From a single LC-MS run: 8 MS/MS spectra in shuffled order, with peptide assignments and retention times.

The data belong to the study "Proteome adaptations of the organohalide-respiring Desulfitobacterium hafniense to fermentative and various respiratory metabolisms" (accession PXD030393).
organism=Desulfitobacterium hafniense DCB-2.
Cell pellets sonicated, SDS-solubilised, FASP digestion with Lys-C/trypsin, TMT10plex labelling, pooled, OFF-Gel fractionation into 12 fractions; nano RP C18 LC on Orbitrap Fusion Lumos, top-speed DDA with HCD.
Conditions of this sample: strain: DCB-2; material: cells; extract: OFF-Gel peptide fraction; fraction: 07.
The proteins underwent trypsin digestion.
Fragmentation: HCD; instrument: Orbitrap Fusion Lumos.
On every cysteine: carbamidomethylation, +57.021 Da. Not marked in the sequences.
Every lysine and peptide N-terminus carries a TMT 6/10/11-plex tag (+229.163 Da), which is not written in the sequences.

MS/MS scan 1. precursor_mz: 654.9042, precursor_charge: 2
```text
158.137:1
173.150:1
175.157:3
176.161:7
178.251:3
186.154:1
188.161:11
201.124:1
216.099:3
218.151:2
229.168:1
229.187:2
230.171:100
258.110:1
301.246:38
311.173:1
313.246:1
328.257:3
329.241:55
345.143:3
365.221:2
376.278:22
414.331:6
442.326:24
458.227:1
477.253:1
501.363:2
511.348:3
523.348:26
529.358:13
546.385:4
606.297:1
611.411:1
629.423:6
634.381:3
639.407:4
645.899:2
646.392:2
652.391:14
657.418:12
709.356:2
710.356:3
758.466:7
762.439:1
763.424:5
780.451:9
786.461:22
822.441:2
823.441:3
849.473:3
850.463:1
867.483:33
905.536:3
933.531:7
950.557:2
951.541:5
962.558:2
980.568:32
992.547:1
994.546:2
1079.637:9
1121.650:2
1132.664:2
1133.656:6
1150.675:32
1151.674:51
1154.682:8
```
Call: VISQEFK [0.99]
Fragment annotation: y(1) (376.28); y(2) (523.35); y(3) (652.39); y(4) (780.45); y(5) (867.48); y(6) (980.57); b(1) (329.24); b(2) (442.33); b(3) (529.36); b(4) (657.42); b(5) (786.46); b(6) (933.53); y(3)-H2O (634.38); y(4)-H2O (762.44); y(4)-NH3 (763.42); y(5)-H2O (849.47); y(5)-NH3 (850.46); y(6)-H2O (962.56); b(3)-H2O (511.35); b(4)-H2O (639.41); a(1) (301.25); a(2) (414.33); a(3) (501.36); a(4) (629.42); a(5) (758.47); a(6) (905.54); precursor-H2O^2 (645.90); precursor-NH3^2 (646.39); IS internal (201.12); SQ internal (216.10); QE internal (258.11); SQE internal (345.14); ISQE internal (458.23); cleaved tag (230.17)
tR = 79.7 min

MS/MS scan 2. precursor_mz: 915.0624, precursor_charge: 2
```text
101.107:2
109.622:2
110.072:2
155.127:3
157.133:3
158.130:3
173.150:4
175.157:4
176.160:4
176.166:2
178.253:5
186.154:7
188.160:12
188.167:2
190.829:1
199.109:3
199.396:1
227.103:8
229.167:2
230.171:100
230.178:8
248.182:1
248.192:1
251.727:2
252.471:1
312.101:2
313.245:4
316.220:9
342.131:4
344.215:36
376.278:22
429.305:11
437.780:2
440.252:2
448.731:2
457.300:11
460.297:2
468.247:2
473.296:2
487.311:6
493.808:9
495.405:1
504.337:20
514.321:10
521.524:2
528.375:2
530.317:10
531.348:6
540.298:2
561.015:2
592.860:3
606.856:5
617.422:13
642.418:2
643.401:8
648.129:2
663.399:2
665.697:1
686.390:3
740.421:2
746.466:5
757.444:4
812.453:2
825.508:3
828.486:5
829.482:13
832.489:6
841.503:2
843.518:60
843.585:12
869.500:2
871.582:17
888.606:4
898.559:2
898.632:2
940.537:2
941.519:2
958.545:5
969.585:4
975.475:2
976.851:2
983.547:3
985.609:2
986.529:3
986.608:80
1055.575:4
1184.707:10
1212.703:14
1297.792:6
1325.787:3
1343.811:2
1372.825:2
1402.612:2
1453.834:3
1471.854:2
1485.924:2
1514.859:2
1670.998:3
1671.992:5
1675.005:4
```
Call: NLGKDPEIQK [0.99]
Fragment annotation: y(1) (376.28); y(2) (504.34); y(3) (617.42); y(4) (746.47); y(5) (843.52); y(6) (958.55); y(8) (1372.83); y(9) (1485.92); b(1) (344.22); b(2) (457.30); b(3) (514.32); b(4) (871.58); b(5) (986.61); b(5)^2 (493.81); b(7) (1212.70); b(7)^2 (606.86); b(8) (1325.79); b(8)^2 (663.40); y(2)-NH3 (487.31); y(5)-H2O (825.51); y(6)-H2O (940.54); y(6)-NH3 (941.52); y(7)-H2O (1297.79); b(5)-NH3 (969.59); a(1) (316.22); a(2) (429.31); a(4) (843.59); a(7) (1184.71); PE-CO internal (199.11); PE internal (227.10); DPE internal (342.13); PEIQ internal (468.25); KD internal (473.30); LGK internal (528.38); GKD internal (530.32); LGKD internal (643.40); cleaved tag (230.17)
tR = 68.5 min

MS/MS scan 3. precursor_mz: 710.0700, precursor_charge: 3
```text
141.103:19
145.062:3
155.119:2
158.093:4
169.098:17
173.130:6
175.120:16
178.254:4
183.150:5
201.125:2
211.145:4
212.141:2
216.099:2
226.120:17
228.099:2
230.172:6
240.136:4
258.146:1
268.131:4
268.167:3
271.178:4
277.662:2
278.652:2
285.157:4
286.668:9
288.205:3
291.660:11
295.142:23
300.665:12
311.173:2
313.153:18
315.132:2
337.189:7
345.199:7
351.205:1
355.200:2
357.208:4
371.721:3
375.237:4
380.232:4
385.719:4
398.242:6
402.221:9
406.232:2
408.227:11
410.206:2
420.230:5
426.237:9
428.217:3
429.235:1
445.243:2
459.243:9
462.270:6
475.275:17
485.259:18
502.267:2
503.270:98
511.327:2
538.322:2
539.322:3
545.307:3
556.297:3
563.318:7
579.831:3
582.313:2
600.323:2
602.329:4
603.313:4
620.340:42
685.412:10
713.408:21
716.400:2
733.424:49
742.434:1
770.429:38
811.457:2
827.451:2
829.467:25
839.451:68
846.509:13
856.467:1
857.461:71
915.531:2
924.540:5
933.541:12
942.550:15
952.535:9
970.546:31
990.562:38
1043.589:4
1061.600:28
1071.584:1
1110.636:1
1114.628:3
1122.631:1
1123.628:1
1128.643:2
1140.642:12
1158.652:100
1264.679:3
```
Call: DGTPLGSLPAGSIIGTSSLR [0.99]
Fragment annotation: y(1) (175.12); y(2) (288.21); y(3) (375.24); y(4) (462.27); y(5) (563.32); y(6) (620.34); y(7) (733.42); y(8) (846.51); y(9) (933.54); y(10) (990.56); y(11) (1061.60); y(12) (1158.65); y(12)^2 (579.83); b(1) (345.20); b(2) (402.22); b(3) (503.27); b(4) (600.32); b(5) (713.41); b(6) (770.43); b(7) (857.46); b(8) (970.55); y(1)-NH3 (158.09); y(2)-NH3 (271.18); y(4)-NH3 (445.24); y(5)-H2O (545.31); y(6)-H2O (602.33); y(6)-NH3 (603.31); y(7)-NH3 (716.40); y(9)-H2O (915.53); y(11)-H2O (1043.59); y(12)-H2O (1140.64); b(3)-H2O (485.26); b(4)-H2O (582.31); b(7)-H2O (839.45); b(8)-H2O (952.54); b(12)-H2O (1264.68); a(3) (475.28); a(5) (685.41); a(6) (742.43); a(7) (829.47); a(8) (942.55); PA-CO internal (141.10); GS internal (145.06); PA internal (169.10); SL-CO internal (173.13); PL-CO internal (183.15); SL internal (201.13); PL internal (211.15); AGS internal (216.10); PAG internal (226.12); LGS-H2O internal (240.14); LGS internal (258.15); PLG internal (268.17); PAGS internal (313.15); PLGS internal (355.20); PAGSI internal (426.24); PAGSII internal (539.32); cleaved tag (230.17)
tR = 104.5 min

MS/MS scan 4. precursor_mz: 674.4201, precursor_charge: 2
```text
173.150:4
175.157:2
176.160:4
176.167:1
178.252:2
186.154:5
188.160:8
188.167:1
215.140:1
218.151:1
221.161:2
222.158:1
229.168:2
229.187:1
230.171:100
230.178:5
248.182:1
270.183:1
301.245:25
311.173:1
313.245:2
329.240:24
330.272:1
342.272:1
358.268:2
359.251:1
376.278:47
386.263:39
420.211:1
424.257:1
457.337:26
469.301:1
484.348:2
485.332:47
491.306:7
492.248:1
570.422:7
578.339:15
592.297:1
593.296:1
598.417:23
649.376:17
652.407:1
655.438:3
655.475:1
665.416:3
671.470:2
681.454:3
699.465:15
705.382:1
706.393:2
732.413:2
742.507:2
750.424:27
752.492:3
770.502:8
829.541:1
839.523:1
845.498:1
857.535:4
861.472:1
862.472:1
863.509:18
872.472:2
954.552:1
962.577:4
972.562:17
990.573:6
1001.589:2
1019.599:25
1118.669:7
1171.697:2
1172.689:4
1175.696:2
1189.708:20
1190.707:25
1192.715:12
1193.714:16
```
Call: VGVITASDK [0.99]
Fragment annotation: y(1) (376.28); y(2) (491.31); y(3) (578.34); y(4) (649.38); y(5) (750.42); y(6) (863.51); y(7) (962.58); y(8) (1019.60); b(1) (329.24); b(2) (386.26); b(3) (485.33); b(4) (598.42); b(5) (699.47); b(6) (770.50); b(7) (857.54); b(8) (972.56); y(1)-NH3 (359.25); y(5)-H2O (732.41); y(6)-H2O (845.50); y(8)-H2O (1001.59); b(5)-H2O (681.45); b(6)-H2O (752.49); b(7)-H2O (839.52); b(8)-H2O (954.55); a(1) (301.25); a(2) (358.27); a(3) (457.34); a(4) (570.42); a(5) (671.47); a(6) (742.51); a(7) (829.54); precursor-H2O^2 (665.42); IT internal (215.14); GVI internal (270.18); cleaved tag (230.17)
tR = 74.4 min

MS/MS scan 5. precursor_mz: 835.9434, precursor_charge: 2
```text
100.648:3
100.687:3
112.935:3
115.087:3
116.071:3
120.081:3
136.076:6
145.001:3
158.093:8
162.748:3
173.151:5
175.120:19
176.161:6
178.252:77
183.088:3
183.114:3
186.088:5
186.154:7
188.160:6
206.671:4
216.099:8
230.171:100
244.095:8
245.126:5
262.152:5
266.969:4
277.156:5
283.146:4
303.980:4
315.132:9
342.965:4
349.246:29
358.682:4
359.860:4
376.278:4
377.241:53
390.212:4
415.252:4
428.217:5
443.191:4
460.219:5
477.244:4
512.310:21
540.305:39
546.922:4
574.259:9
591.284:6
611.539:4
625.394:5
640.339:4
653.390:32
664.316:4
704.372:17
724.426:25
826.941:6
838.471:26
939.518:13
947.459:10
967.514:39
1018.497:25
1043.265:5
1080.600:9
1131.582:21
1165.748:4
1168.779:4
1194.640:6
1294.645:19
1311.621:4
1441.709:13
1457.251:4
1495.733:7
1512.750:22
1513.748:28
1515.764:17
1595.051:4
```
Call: FYLANEINSQSR [0.99]
Fragment annotation: y(1) (175.12); y(2) (262.15); y(3) (390.21); y(4) (477.24); y(5) (591.28); y(6) (704.37); y(8) (947.46); y(9) (1018.50); y(10) (1131.58); y(11) (1294.65); b(1) (377.24); b(2) (540.31); b(3) (653.39); b(4) (724.43); b(5) (838.47); b(6) (967.51); b(7) (1080.60); b(8) (1194.64); y(1)-NH3 (158.09); y(2)-NH3 (245.13); y(4)-NH3 (460.22); y(5)-NH3 (574.26); a(1) (349.25); a(2) (512.31); a(3) (625.39); a(6) (939.52); precursor-H2O^2 (826.94); AN internal (186.09); SQ internal (216.10); NE internal (244.10); YL internal (277.16); ANE internal (315.13); LANE internal (428.22); imm F (120.08); imm Y (136.08); cleaved tag (230.17)
tR = 88.3 min

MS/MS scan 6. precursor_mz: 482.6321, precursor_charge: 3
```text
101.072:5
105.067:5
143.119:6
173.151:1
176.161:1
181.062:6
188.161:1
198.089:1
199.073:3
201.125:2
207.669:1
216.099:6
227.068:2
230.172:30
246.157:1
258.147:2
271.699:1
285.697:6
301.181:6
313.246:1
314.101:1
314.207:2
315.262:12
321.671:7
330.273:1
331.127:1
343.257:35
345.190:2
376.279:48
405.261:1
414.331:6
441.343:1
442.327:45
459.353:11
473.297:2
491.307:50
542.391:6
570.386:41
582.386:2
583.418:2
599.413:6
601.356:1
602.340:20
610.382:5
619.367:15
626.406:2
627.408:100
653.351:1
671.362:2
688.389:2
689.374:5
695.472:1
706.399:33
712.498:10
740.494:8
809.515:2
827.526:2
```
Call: LVQGISQDK [0.99]
Fragment annotation: y(1) (376.28); y(2) (491.31); y(2)^2 (246.16); y(3) (619.37); y(4) (706.40); b(1) (343.26); b(2) (442.33); b(3) (570.39); b(4) (627.41); b(5) (740.49); b(6) (827.53); y(2)-H2O (473.30); y(3)-H2O (601.36); y(3)-NH3 (602.34); y(3)-H2O^2 (301.18); y(4)-H2O (688.39); y(4)-NH3 (689.37); y(4)-NH3^2 (345.19); b(4)-NH3 (610.38); b(6)-H2O (809.52); a(1) (315.26); a(2) (414.33); a(3) (542.39); a(4) (599.41); a(5) (712.50); SQ-H2O internal (198.09); IS internal (201.13); SQ internal (216.10); GIS internal (258.15); SQD internal (331.13); imm Q (101.07); cleaved tag (230.17)
tR = 76.8 min

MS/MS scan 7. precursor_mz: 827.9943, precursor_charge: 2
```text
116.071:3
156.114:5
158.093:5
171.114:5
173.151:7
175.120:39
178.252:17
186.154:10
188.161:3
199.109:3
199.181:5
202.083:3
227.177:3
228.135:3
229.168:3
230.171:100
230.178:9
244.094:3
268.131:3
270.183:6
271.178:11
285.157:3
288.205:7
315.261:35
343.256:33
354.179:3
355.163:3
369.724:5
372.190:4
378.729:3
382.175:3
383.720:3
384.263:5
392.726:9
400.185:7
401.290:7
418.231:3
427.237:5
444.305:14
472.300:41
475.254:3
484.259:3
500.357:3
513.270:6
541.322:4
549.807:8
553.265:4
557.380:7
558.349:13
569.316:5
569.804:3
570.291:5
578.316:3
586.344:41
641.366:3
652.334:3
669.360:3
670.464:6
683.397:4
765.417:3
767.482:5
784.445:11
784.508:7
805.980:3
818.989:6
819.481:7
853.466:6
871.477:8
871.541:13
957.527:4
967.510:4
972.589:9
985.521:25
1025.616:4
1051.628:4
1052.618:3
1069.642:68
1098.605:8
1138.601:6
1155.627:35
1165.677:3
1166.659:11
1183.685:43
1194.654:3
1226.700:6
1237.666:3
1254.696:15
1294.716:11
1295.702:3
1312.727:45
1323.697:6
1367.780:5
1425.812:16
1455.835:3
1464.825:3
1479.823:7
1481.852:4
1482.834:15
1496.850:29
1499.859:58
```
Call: IENPTSNLGVIIR [0.99]
Fragment annotation: y(1) (175.12); y(2) (288.21); y(3) (401.29); y(4) (500.36); y(5) (557.38); y(6) (670.46); y(7) (784.51); y(8) (871.54); y(9) (972.59); y(10) (1069.64); y(11) (1183.69); y(12) (1312.73); b(1) (343.26); b(2) (472.30); b(3) (586.34); b(4) (683.40); b(5) (784.45); b(6) (871.48); b(7) (985.52); b(8) (1098.61); b(9) (1155.63); b(10) (1254.70); b(11) (1367.78); y(1)-NH3 (158.09); y(2)-NH3 (271.18); y(3)-NH3 (384.26); y(7)-NH3 (767.48); y(10)-H2O (1051.63); y(10)-NH3 (1052.62); y(11)-H2O (1165.68); y(11)-NH3 (1166.66); y(12)-H2O (1294.72); y(12)-NH3 (1295.70); b(3)-NH3 (569.32); b(6)-H2O (853.47); b(7)-H2O (967.51); b(9)-NH3 (1138.60); b(10)-NH3 (1237.67); a(1) (315.26); a(2) (444.31); a(3) (558.35); a(7) (957.53); a(10) (1226.70); precursor-H2O^2 (818.99); precursor-NH3^2 (819.48); LG internal (171.11); PT internal (199.11); II-CO internal (199.18); SN internal (202.08); II internal (227.18); NL internal (228.14); EN internal (244.09); LGV internal (270.18); NLG internal (285.16); SNLG internal (372.19); NPTS internal (400.19); PTSNL internal (513.27); PTSNLG internal (570.29); cleaved tag (230.17)
tR = 95.8 min

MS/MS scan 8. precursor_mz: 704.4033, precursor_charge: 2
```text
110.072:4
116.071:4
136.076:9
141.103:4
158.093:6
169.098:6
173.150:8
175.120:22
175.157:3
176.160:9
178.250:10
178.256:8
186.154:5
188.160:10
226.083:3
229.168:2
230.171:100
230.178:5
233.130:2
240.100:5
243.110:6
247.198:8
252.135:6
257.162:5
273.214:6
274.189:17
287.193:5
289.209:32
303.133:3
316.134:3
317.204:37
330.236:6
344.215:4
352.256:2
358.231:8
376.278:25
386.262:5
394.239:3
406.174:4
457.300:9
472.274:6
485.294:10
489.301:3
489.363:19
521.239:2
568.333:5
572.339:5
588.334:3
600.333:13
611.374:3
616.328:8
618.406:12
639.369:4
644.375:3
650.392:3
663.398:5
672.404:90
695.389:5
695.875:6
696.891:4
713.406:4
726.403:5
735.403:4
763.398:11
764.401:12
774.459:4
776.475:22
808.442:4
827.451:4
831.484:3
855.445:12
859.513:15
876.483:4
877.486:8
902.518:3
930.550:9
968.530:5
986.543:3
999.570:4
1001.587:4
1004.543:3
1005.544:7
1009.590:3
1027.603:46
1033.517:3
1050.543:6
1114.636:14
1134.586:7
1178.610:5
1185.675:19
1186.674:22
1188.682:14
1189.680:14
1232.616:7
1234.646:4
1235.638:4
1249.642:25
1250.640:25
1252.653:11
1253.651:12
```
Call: SPAM(ox)ASELK [0.98]
Fragment annotation: y(1) (376.28); y(2) (489.36); y(3) (618.41); y(5) (776.48); b(1) (317.20); b(3) (485.29); y(4)-H2O^2 (344.22); y(6)-CH4SO (859.51); y(7)-CH4SO (930.55); y(8)-CH4SO (1027.60); b(4)-CH4SO (568.33); b(5)-CH4SO (639.37); b(6)-CH4SO (726.40); b(7)-CH4SO (855.45); b(8)-CH4SO (968.53); a(1) (289.21); a(2) (386.26); a(3) (457.30); precursor-CH4SO^2 (672.40); cleaved tag (230.17)
Likely interfering peptide: QNQYLQEVR/2 at m/z 703.89, with y(1) (175.12); y(2) (274.19); b(2) (472.27); b(3) (600.33); y(5) (644.38); b(4) (763.40); b(5) (876.48); b(6) (1004.54)
tR = 64.6 min